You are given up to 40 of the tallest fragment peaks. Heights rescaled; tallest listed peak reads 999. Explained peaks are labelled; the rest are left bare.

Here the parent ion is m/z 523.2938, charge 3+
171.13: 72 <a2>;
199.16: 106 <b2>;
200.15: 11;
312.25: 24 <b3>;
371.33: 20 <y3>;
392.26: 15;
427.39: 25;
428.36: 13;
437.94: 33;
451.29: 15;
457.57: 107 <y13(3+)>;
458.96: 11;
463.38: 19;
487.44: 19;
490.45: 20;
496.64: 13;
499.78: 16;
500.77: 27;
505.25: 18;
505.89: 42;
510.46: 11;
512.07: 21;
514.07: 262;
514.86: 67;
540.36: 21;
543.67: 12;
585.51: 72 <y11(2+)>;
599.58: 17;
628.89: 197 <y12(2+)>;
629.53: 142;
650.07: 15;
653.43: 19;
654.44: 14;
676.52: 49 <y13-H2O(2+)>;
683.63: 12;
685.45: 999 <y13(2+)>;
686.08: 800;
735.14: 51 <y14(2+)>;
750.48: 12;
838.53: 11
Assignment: VVLSEDAAGQKVPVR (firm)
Modified residues: none
Elemental formula: C68H118N20O22
Calculated mass: 1566.8730 Da
Bond coverage: 5 of 14
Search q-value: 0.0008
Source protein: protein-tyrosine-phosphatase (CHLRE_07g316600v5, A0A2K3DIQ6)
Residues: 310-324
Organism: Chlamydomonas reinhardtii
Neutral mass: 1566.860 Da
Residues whose order the peaks leave open: E5-V12, P13-R15

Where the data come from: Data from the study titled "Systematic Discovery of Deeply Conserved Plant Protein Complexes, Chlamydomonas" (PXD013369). The biological source of the sample is Chlamydomonas reinhardtii. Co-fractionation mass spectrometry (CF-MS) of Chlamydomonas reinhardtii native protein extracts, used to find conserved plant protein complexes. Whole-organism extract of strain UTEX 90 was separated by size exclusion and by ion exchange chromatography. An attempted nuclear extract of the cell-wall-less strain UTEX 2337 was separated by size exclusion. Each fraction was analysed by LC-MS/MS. Native lysis (liquid N2 grinding, freeze-thaw, NP40 buffer, sonication) or CelLytic PN nuclear extraction; SEC (BioSep-SEC-s4000) or mixed-bed ion exchange (PolyWAX-PolyWAX-PolyCAT); trypsin digestion (SP3 or in solution); C18 desalting; 75 min topspeed CID LC-MS/MS on Orbitrap Fusion or Fusion Lumos. The enzyme used for digestion was trypsin. Fragments were measured at unit resolution, so match them within 0.5 m/z.